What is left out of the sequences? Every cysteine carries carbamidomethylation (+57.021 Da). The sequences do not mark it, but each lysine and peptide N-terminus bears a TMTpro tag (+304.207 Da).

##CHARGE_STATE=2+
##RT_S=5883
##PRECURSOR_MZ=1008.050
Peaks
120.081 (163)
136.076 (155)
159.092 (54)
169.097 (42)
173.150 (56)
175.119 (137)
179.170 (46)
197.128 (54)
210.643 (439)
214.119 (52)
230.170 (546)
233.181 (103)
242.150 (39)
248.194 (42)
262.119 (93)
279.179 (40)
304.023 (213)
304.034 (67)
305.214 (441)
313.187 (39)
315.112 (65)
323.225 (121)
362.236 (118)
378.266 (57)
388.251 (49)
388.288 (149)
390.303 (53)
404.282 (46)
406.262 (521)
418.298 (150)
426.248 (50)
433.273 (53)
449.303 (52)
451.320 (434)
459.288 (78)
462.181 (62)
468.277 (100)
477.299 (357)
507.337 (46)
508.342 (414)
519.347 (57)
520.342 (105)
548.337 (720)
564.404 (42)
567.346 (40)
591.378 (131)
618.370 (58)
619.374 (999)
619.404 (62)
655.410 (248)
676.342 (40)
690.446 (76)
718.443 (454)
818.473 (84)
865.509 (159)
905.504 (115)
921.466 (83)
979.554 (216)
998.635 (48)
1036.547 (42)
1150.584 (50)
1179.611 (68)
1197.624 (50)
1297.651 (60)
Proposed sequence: TAAAVFNMSYFGK - very strong, 99%
Chemical formula: C81[13C]14H145N17[15N]4O24S
Matched intensity: 66%
Protein match: Sarcosine dehydrogenase, mitochondrial (Sardh, Q64380)
Position in protein: 567-579
Neutral mass: 2014.085 Da
Peak assignments: 451.32 -> y1 +K, 508.34 -> y2 +G, 655.41 -> y3 +F, 818.47 -> y4 +Y, 905.50 -> y5 +S, 1036.55 -> y6 +M, 1150.58 -> y7 +N, 1297.65 -> y8 +F, 406.26 -> b1 +T, 477.30 -> b2 +A, 548.34 -> b3 +A, 619.37 -> b4 +A, 718.44 -> b5 +V, 865.51 -> b6 +F, 979.55 -> b7 +N, 1197.62 -> b9 +MS, 459.29 -> b2-H2O, 1179.61 -> b9-H2O, 378.27 -> a1, 449.30 -> a2, 520.34 -> a3, 591.38 -> a4, 690.45 -> a5, 214.12 -> int(AAA), 242.15 -> int(AAV), 262.12 -> int(FN), 313.19 -> int(AAAV), 120.08 -> imm F, 136.08 -> imm Y, 305.21 -> cleaved tag

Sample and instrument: The sample was prepared from Rattus norvegicus. Enzyme: trypsin. The fragmentation method was HCD, and the measurements were made on Q Exactive HF.